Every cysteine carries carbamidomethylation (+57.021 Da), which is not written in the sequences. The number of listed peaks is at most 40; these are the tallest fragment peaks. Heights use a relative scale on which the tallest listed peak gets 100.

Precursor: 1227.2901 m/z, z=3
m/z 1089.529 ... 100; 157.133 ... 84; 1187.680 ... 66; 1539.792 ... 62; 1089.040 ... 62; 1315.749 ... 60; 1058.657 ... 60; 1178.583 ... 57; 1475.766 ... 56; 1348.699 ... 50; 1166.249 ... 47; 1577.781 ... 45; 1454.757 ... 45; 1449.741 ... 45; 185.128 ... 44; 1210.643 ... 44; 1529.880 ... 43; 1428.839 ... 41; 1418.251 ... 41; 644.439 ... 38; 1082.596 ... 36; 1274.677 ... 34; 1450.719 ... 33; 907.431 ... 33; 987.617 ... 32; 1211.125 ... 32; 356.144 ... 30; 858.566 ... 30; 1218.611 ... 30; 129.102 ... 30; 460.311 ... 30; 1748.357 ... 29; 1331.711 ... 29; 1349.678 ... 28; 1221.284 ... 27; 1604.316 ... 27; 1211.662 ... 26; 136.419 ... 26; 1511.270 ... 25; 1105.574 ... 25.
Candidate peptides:
1) AIGSGSEGADSSLQEQYNKDLTLQEAETIALSILK: 99%
PTMs: none
Error: +0.2 ppm
Bond coverage: 17 of 34
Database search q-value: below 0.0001
Order not shown by the fragments: A1-I2, G3-S6, S11-L13, E15-L21, T28-I29, A30-L31, S32-K35
Assignments: 129.102 is y1-18, 157.133 is a2, 185.128 is b2, 460.311 is y4, 644.439 is y6, 858.566 is y8, 987.617 is y9, 1058.657 is y10, 1187.680 is y11, 1210.643 is y21^2+, 1221.284 is precursor-18^3+, 1274.677 is y22^2+, 1315.749 is y12, 1418.251 is y25^2+, 1428.839 is y13, 1475.766 is y26^2+, 1511.270 is y27^2+, 1529.880 is y14, 1539.792 is y28^2+, 1604.316 is y29^2+, 1748.357 is y33^2+

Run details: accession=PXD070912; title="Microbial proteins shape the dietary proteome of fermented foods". The sample: material: tempeh; extract: SDS lysate, S-Trap tryptic peptides. Proteins were proteolysed with trypsin. Data were collected with HCD fragmentation on Orbitrap Exploris 480.